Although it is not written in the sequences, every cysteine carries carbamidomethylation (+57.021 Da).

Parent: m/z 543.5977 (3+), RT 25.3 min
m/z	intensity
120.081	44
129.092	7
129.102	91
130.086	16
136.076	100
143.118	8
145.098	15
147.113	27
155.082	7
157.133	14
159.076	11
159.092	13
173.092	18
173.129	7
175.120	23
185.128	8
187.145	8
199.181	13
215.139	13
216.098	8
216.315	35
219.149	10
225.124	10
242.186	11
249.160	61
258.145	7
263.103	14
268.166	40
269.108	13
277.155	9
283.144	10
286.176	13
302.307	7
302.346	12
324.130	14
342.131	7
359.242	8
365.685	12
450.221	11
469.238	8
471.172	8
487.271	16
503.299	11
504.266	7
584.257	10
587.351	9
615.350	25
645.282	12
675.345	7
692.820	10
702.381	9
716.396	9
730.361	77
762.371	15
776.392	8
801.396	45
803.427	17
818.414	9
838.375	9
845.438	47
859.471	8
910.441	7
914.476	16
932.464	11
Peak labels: F immonium (120.081); y1-H2O (129.102); y1-NH3 (130.086); Y immonium (136.076); y1 (147.113); a2 (249.160); b2 (277.155); int. PENK (469.238); y5 (615.350); y6 (702.381); y7 (803.427); y8 (932.464)
Suggested sequence: YIFDSAETSPENKK
Conf.: 90%
Lower-ranked matches: none
PTMs: none
Molecular formula: C72H109N17O26
Monoisotopic mass: 1627.7730 Da
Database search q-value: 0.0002
Order not fixed by the main ion series: Y1-I2, F3-A6, P10-K13

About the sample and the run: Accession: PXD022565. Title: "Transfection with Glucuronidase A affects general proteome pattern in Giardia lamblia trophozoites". Organism(s): Giardia duodenalis assemblage B. The study tests how stable transfection with a plasmid expressing a foreign gene (E. coli glucuronidase A, GusA, with a puromycin resistance marker) changes the whole proteome of Giardia lamblia WBC6 trophozoites. Untransfected and GusA-transfected trophozoites were compared by label-free shotgun proteomics with three biological replicates each and three repeat injections. The protease here was trypsin. Fragmentation by HCD; spectra measured on Q Exactive HF.